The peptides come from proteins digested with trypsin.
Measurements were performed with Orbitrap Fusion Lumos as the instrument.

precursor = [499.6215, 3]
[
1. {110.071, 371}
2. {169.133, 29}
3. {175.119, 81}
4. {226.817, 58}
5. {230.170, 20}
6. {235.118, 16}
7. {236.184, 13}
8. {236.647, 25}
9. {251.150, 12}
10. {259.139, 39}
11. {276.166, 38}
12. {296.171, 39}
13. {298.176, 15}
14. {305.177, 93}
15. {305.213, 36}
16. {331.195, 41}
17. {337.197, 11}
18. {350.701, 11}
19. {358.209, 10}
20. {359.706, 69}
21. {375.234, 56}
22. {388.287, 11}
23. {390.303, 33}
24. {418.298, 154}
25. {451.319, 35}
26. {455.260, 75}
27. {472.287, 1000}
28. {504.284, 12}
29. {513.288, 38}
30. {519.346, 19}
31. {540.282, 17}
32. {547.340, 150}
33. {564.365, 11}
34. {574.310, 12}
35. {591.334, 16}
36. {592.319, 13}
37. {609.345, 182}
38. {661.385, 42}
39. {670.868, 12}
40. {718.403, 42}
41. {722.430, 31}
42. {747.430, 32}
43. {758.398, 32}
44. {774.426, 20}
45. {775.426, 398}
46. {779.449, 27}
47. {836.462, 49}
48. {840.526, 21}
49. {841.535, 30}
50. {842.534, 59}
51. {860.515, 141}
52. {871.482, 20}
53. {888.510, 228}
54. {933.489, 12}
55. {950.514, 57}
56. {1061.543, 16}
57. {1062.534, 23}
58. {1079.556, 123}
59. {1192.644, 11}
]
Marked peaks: 175.119 is y1 +R, 276.166 is y2 +T, 375.234 is y3 +V, 472.287 is y4 +P, 236.647 is y4 2+, 609.345 is y5 +H, 305.177 is y5 2+, 722.430 is y6 +L, 779.449 is y7 +G, 950.514 is y9 +NG, 1079.556 is y10 +E, 540.282 is y10 2+, 418.298 is b1 +[+304.2071]-I, 547.340 is b2 +E, 661.385 is b3 +N, 718.403 is b4 +G, 775.426 is b5 +G, 888.510 is b6 +L, 513.288 is b7 2+ +H, 259.139 is y2-NH3, 358.209 is y3-NH3, 455.260 is y4-NH3, 591.334 is y5-H2O, 592.319 is y5-NH3, 296.171 is y5-H2O 2+, 933.489 is y9-NH3, 1061.543 is y10-H2O, 1062.534 is y10-NH3, 758.398 is b5-NH3, 871.482 is b6-NH3, 504.284 is b7-H2O 2+, 390.303 is a1, 519.346 is a2, 747.430 is a5, 860.515 is a6, 235.118 is HP internal, 251.150 is LH internal, 298.176 is PVT internal, 110.071 is imm. H, 305.213 is intact tag
What it could be:
- [+304.2071]-IENGGLHPVTR (99%)
Mods: a TMTpro tag on the N-terminus | Explained intensity: 88% | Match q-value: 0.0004 | Order not shown by the fragments: none